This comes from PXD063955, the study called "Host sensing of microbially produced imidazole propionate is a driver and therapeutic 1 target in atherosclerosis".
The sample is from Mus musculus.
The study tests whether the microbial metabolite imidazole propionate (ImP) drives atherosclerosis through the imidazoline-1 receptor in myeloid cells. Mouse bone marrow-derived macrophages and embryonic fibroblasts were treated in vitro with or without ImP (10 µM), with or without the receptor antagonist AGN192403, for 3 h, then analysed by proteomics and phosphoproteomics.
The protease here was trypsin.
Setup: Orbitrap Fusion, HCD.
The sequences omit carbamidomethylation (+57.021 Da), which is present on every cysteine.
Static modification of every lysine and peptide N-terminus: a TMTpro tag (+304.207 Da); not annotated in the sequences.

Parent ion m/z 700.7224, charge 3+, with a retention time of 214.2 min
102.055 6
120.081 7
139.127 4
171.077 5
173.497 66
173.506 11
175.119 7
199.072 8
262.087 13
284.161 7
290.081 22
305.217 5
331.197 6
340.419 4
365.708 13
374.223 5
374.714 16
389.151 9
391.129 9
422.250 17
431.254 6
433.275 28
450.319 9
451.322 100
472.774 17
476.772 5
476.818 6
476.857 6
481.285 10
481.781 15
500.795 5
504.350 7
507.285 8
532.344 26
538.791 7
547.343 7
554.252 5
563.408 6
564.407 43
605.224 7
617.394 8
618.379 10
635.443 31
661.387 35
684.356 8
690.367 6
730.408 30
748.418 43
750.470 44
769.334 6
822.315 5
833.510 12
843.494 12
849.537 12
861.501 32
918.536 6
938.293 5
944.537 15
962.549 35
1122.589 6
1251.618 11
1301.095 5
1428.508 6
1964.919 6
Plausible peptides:
1. QVQ(+0.98)SLTCEVDALK 0.99
Modified residues: deamidation on Q3
Molecular formula: C78[13C]14H156N18[15N]4O30S
Calculated monoisotopic mass: 2099.1430 Da
Share of listed intensity explained: 63%
Bonds covered: 12 of 12
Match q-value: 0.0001
Protein: Vimentin (Vim, P20152)
Protein positions: 322-334
Protein's organism: Mus musculus
Residues the ladder does not order: none
Identified fragments: 451.322 [y1]; 564.407 [y2]; 635.443 [y3]; 750.470 [y4]; 849.537 [y5]; 433.275 [b1]; 532.344 [b2]; 661.387 [b3]; 748.418 [b4]; 861.501 [b5]; 962.549 [b6]; 1122.589 [b7]; 1251.618 [b8]; 481.285 [y6-NH3++]; 730.408 [b4-H2O]; 843.494 [b5-H2O]; 944.537 [b6-H2O]; 504.350 [a2]; 833.510 [a5]; 262.087 [TC internal]; 290.081 [CE internal]; 389.151 [CEV internal]; 391.129 [TCE internal]; 102.055 [imm(E)]; 305.217 [whole tag]